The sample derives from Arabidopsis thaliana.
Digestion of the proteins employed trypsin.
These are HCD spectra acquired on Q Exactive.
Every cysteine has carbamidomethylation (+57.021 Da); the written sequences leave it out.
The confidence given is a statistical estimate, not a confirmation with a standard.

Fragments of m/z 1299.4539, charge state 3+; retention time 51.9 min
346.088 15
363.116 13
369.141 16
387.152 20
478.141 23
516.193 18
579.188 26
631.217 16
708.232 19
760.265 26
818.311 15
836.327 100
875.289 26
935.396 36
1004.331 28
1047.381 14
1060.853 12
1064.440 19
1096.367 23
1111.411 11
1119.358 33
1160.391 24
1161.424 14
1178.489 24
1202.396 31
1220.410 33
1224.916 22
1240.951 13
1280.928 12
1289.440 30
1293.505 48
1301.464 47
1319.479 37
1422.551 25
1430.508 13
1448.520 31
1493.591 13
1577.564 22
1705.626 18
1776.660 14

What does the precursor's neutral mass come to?
Evaluating 3 × (m/z − 1.00728) gives 3895.340 Da.

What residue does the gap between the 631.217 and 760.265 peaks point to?
Subtraction gives 129.048, which matches the residue mass of glutamate (E) (129.043).

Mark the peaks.
  363.116 y3 +DDN
  478.141 y4 +D
  579.188 y5 +T
  708.232 y6 +E
  836.327 y7 +K
  935.396 y8 +V
  1064.440 y9 +E
  1178.489 y10 +N
  1293.505 y11 +D
  1422.551 y12 +E
  1493.591 y13 +A
  1060.853 y18++
  1096.367 y19++ +A
  1160.391 y20++ +Q
  1224.916 y21++ +E
  1289.440 y22++ +E
  387.152 b4
  516.193 b5 +E
  631.217 b6 +D
  760.265 b7 +E
  875.289 b8 +D
  1004.331 b9 +E
  1119.358 b10 +D
  1220.410 b11 +T
  1319.479 b12 +V
  1448.520 b13 +E
  1577.564 b14 +E
  1705.626 b15 +Q
  1776.660 b16 +A
  346.088 y3-NH3
  818.311 y7-H2O
  1047.381 y19-H3PO4++
  1111.411 y20-H3PO4++
  1280.928 y22-NH3++
  369.141 b4-H2O
  1202.396 b11-H2O
  1301.464 b12-H2O
  1430.508 b13-H2O

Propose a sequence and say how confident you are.
AADEEDEDEDTVEEQADDS[Phospho]DDAEDNEVKETDDDN [confident]